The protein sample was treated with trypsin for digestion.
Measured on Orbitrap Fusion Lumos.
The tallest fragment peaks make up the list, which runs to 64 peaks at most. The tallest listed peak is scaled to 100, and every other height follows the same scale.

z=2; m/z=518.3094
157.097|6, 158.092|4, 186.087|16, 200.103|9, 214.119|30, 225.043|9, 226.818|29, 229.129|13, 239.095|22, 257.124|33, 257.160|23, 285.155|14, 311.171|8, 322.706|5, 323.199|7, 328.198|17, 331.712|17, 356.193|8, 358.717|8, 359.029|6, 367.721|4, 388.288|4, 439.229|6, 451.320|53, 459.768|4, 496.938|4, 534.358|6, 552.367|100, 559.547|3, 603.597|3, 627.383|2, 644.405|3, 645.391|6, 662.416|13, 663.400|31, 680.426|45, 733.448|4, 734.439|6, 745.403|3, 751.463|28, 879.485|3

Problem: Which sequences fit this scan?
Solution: VGGAAQTK[TMTpro]
Conf.: 99%

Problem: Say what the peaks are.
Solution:
451.320: y1
552.367: y2
680.426: y3
751.463: y4
157.097: b2
214.119: b3
285.155: b4
356.193: b5
534.358: y2-H2O
662.416: y3-H2O
663.400: y3-NH3
733.448: y4-H2O
734.439: y4-NH3
367.721: y4-NH3^2
459.768: y7-H2O^2
257.160: a4
328.198: a5
186.087: int(GGA)
200.103: int(AQ)
257.124: int(GGAA)

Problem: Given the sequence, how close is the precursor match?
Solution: The error is -0.2 ppm, given a calculated m/z of 518.3095.

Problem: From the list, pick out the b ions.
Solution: b2, b3, b4 and b5.